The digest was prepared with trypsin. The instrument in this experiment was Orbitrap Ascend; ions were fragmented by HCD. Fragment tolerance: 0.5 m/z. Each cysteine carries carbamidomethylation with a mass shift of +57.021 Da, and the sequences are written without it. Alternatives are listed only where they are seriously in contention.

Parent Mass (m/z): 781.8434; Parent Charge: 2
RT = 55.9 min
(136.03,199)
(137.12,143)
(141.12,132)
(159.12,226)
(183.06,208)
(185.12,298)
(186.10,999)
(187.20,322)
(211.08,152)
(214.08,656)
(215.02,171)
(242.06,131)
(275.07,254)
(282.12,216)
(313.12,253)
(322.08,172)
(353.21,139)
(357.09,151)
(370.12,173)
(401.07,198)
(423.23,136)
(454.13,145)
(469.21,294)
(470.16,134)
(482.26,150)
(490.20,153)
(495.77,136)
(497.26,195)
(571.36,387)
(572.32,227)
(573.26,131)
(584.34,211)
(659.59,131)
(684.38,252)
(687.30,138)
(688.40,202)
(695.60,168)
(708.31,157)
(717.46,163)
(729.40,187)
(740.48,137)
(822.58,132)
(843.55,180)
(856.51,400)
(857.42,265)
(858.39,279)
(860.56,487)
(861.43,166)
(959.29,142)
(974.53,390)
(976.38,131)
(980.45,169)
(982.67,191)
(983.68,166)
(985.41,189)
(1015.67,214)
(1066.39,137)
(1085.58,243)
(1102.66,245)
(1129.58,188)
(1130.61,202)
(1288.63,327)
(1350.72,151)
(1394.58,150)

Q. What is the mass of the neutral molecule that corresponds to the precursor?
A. (m/z − 1.00728) × 2 = 1561.672 Da.

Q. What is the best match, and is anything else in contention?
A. NCWQNYLDFHR(+10) [very high]

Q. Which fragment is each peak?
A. immonium Y = 136.03, immonium W = 159.12, y1 = 185.12, b2 = 275.07, y2 = 322.08, y3 = 469.21, b4-H2O = 571.36, y4 = 584.34, y6 = 860.56, y6 M+1 = 861.43, y7 = 974.53, y8-NH3 = 1085.58, y8 = 1102.66, y9 = 1288.63

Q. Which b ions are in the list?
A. b2.

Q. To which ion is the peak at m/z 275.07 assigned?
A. That peak, m/z 275.07, is b2: the first 2 residues (NC), charge 1+.

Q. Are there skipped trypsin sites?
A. No, none.